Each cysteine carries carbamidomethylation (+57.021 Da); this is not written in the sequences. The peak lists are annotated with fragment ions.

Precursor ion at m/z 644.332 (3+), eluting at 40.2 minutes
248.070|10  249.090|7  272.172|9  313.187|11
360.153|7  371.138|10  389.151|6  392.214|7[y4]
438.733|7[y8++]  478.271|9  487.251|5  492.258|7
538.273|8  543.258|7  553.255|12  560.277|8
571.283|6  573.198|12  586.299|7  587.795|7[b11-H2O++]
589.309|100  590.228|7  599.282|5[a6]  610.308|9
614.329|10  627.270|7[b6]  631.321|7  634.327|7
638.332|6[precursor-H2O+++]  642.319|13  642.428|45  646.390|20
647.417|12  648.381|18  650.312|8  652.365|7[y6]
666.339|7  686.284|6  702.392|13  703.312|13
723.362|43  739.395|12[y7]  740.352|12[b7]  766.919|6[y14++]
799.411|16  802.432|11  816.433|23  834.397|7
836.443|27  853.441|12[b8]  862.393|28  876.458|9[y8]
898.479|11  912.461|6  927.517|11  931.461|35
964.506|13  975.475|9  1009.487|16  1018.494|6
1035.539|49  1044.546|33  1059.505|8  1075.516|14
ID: SSSHDLLLTTHSLFSSAK, 90%
Share of listed intensity explained: 11%
Bonds covered: 8 of 17
Precursor neutral mass: 1929.974 Da
Order not fixed by the main ion series: S1-H4, D5-L6, L13-F14, S15-K18

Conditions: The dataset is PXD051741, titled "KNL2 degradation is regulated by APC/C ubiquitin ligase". In terms of species, the sample is from Arabidopsis thaliana. Recorded for this sample: extract: IgG bead affinity purification, in-gel tryptic digest. The protein sample was treated with trypsin for digestion. What were the spectra measured on? maXis.